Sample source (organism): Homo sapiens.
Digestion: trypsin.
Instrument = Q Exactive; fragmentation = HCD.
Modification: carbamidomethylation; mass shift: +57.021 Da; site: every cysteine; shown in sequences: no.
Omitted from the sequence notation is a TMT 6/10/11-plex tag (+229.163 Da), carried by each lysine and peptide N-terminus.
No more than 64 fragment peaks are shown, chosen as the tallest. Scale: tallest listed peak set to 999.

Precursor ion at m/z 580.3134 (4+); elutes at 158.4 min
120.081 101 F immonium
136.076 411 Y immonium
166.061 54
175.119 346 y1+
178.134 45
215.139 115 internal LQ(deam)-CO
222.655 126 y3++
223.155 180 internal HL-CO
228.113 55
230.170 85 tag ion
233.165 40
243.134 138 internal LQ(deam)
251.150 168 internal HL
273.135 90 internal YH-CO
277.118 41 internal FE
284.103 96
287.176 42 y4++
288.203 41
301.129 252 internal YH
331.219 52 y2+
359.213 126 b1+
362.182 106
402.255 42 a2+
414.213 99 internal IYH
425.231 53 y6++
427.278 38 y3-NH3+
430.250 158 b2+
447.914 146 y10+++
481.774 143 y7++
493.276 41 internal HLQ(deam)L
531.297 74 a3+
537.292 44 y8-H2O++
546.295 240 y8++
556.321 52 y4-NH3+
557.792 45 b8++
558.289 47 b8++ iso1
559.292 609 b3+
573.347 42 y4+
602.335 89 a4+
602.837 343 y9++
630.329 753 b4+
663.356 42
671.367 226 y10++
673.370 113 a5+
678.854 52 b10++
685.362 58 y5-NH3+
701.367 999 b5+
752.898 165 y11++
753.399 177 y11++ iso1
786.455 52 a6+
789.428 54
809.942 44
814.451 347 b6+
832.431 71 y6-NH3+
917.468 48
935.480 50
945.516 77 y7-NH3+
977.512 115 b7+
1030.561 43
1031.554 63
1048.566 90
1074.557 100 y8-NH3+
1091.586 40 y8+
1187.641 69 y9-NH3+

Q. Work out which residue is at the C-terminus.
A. That is arginine (R).

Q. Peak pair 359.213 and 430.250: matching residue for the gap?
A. The spacing of 71.037 matches alanine (A), whose residue mass is 71.037.

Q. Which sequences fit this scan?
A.
  EAEAAIYHLQ(deam)LFEELRR, probability 0.99

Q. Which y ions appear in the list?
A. y1, y2, y3, y4, y6, y7, y8, y9, y10 and y11.

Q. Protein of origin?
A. Pyruvate kinase PKM (PKM, P14618), residues 384 to 400.

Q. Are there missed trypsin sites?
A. Total missed: 1 (after R16).